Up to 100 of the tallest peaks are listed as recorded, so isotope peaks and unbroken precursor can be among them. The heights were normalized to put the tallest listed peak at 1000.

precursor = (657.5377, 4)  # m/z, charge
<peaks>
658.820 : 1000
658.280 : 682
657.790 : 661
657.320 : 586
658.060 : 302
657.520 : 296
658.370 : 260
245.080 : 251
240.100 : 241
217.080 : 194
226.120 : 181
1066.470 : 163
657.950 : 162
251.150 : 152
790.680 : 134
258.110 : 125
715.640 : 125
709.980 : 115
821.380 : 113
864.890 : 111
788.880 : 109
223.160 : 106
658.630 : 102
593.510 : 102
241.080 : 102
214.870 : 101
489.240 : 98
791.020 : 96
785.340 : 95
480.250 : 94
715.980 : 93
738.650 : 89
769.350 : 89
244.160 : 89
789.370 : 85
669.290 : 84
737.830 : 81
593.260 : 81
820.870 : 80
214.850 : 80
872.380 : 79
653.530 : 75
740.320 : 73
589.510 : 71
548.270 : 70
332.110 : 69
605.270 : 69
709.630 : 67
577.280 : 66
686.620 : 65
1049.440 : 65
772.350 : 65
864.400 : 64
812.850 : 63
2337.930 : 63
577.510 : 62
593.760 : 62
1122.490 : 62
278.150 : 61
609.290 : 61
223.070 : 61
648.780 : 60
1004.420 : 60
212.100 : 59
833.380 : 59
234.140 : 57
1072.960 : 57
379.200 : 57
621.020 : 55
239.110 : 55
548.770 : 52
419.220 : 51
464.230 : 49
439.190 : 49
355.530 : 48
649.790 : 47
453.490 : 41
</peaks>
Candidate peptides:
1. EQPQHTVM[+15.9949]ADHSQSASHMETTMK, probability 0.99
Molecular formula: C105H167N33O40S3
Monoisotopic mass: 2626.1210 Da
Precursor mass error: +0.3 ppm
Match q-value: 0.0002
From protein: THO complex subunit 5 homolog (Thoc5, Q68FX7)
Protein positions: 454-476
Organism: Rattus norvegicus
Measured neutral mass: 2626.122 Da
Fragment matches:
m/z 240.100: b2-18
m/z 241.080: b2-17
m/z 258.110: b2
m/z 278.150: y2
m/z 379.200: y3
m/z 439.190: y7(2+)
m/z 480.250: y4
m/z 593.260: y21(4+)
m/z 593.510: y21(4+) M+1
m/z 593.760: y21(4+) M+2
m/z 609.290: y5
m/z 669.290: y12(2+)
m/z 715.640: y19(3+)
m/z 715.980: y19(3+) M+1
m/z 737.830: y13(2+)
m/z 740.320: y6
m/z 790.680: y21(3+)
m/z 791.020: y21(3+) M+1
m/z 833.380: y22(3+)
m/z 1004.420: y18(2+)
m/z 1072.960: y19(2+)
m/z 1122.490: y10

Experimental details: The sample comes from Rattus norvegicus. Enzyme used for proteolysis: trypsin. MS/MS acquired on Q Exactive HF-X.